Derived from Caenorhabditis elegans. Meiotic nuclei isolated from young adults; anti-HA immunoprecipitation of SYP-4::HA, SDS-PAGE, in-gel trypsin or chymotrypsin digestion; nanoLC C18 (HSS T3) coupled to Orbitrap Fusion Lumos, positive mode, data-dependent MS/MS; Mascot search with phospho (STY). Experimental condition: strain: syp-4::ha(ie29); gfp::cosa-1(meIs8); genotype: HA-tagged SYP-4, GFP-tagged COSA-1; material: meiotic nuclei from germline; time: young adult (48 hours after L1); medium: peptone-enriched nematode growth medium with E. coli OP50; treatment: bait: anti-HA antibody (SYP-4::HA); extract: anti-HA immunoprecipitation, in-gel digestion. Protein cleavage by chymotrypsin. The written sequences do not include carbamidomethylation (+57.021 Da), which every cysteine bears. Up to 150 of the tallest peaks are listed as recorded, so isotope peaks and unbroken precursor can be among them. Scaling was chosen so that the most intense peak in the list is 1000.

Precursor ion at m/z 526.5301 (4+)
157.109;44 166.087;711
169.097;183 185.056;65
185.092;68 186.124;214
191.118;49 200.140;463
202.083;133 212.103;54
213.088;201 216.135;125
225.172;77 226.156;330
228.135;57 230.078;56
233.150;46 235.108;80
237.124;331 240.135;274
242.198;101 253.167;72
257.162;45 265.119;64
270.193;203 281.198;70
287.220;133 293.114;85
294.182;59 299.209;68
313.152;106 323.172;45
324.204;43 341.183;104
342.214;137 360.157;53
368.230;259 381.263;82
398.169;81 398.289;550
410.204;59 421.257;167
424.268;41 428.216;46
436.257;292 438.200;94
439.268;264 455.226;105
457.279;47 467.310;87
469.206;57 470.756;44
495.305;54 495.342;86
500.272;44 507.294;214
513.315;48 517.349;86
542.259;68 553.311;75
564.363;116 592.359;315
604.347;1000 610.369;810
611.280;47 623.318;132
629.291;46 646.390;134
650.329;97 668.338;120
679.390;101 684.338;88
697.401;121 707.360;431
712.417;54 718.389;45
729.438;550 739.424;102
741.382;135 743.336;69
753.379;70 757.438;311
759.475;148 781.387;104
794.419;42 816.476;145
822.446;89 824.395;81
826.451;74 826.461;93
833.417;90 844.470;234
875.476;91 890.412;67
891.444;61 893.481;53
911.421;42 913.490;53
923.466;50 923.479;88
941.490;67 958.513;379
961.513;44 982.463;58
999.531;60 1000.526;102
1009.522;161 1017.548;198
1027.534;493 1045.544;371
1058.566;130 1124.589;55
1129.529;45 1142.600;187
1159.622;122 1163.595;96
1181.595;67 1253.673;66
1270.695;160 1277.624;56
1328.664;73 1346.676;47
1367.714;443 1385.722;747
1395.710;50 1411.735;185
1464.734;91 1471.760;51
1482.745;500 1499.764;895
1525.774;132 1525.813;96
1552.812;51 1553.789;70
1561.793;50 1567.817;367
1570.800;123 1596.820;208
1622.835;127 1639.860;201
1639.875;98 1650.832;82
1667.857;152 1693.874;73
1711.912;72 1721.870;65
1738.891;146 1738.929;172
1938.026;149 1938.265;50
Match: RLKPDFSNSPKDNPAAKAF
ID confidence: 99%
Close rivals: none
Molecular formula: C94H147N27O28; Calculated mass: 2102.0909 Da; Matched intensity: 68%; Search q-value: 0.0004
Ion assignments: 166.087 [y_1 +F], 237.124 [y_2 +A], 436.257 [y_4 +AK], 507.294 [y_5 +A], 604.347 [y_6 +P], 718.389 [y_7 +N], 833.417 [y_8 +D], 961.513 [y_9 +K], 1058.566 [y_10 +P], 1346.676 [y_13 +SNS], 270.193 [b_2 +RL], 398.289 [b_3 +K], 495.342 [b_4 +P], 610.369 [b_5 +D], 757.438 [b_6 +F], 844.470 [b_7 +S], 958.513 [b_8 +N], 1045.544 [b_9 +S], 1142.600 [b_10 +P], 1270.695 [b_11 +K], 1385.722 [b_12 +D], 1499.764 [b_13 +N], 1596.820 [b_14 +P], 1667.857 [b_15 +A], 1738.891 [b_16 +A], 1938.026 [b_18 +KA], 1328.664 [y_13-H2O], 253.167 [b_2-NH3], 381.263 [b_3-NH3], 592.359 [b_5-H2O], 739.424 [b_6-H2O], 826.461 [b_7-H2O], 941.490 [b_8-NH3], 470.756 [b_8-H2O^2], 1027.534 [b_9-H2O], 1124.589 [b_10-H2O], 1253.673 [b_11-NH3], 1367.714 [b_12-H2O], 1482.745 [b_13-NH3], 741.382 [b_13-H2O^2], 1650.832 [b_15-NH3], 1721.870 [b_16-NH3], 242.198 [a_2], 729.438 [a_6], 816.476 [a_7], 1017.548 [a_9], 1471.760 [a_13], 1639.860 [a_15], 169.097 [int PA], 185.092 [int SP], 200.140 [int AK], 202.083 [int SN], 212.103 [int NP], 213.088 [int PD], 226.156 [int KP], 230.078 [int DN], 235.108 [int FS], 240.135 [int PAA], 341.183 [int KPD], 342.214 [int AAKA], 360.157 [int PDF], 368.230 [int PAAK], 398.169 [int DNPA], 428.216 [int SPKD], 439.268 [int PAAKA], 455.226 [int PKDN], 623.318 [int PKDNPA]